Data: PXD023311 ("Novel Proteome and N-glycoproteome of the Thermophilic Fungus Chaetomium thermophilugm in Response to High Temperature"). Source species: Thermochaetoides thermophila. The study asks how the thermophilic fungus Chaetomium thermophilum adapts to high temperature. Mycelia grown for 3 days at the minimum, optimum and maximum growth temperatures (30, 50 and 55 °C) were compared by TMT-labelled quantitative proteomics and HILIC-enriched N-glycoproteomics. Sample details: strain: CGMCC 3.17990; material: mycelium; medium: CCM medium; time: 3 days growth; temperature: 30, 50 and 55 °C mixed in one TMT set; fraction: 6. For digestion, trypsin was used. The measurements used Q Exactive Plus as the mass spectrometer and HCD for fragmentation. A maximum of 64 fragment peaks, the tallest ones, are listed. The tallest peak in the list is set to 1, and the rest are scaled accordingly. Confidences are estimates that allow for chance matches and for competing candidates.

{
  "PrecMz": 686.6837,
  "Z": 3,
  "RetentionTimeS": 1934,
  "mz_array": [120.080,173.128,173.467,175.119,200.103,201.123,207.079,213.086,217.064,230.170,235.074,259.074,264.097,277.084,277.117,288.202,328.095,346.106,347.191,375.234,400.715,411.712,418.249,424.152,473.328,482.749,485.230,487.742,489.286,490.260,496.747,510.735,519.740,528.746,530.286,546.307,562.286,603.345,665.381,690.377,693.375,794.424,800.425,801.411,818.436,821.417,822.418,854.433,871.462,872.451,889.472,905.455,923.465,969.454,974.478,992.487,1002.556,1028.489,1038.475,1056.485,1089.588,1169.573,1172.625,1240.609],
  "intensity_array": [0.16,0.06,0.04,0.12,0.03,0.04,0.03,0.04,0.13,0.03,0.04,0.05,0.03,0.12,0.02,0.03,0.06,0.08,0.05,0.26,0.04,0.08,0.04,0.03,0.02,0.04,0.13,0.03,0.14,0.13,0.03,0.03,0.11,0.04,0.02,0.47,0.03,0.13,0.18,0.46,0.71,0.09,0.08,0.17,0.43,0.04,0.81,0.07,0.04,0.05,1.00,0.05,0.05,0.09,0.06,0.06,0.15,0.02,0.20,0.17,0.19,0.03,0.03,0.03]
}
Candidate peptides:
* [+229.1629]-STAGFEM[+15.9949]SLAQSLDSIR [99%]
Modified residues: a TMT 6/10/11-plex tag on the N-terminus and oxidation on M7
Calculated mass: 2057.0302 Da
Precursor mass error: -0.5 ppm
Matched intensity: 87%
From protein: Aminopeptidase (CTHT_0067310, G0SGR7)
Observed mass: 2057.029 Da
What each peak is:
889.472  y8
822.418  b6
693.375  b5
546.307  b4
690.377  y6
818.436  y7
375.234  y3
1038.475  b8-H2O
1089.588  y10
665.381  a5
1056.485  b8
801.411  y7-NH3
120.080  immonium F
1002.556  y9
489.286  b3
490.260  y4
603.345  y5
217.064  internal M[+15.9949]S-H2O
277.084  internal EM[+15.9949]
175.119  y1
794.424  a6
969.454  b7
800.425  y7-H2O
173.128  internal SL-CO
992.487  b8-CH4SO
259.074  internal EM[+15.9949]-H2O
905.455  b7-CH4SO
872.451  y8-NH3
418.249  b2
235.074  internal M[+15.9949]S
400.715  y7-H2O++
201.123  internal SL
871.462  y8-H2O
424.152  internal FEM[+15.9949]
230.170  tag ion
200.103  internal AQ
288.202  y2
1172.625  y11-CH4SO
1240.609  b10
1169.573  b9
207.079  internal M[+15.9949]S-CO
1028.489  a8
277.117  internal FE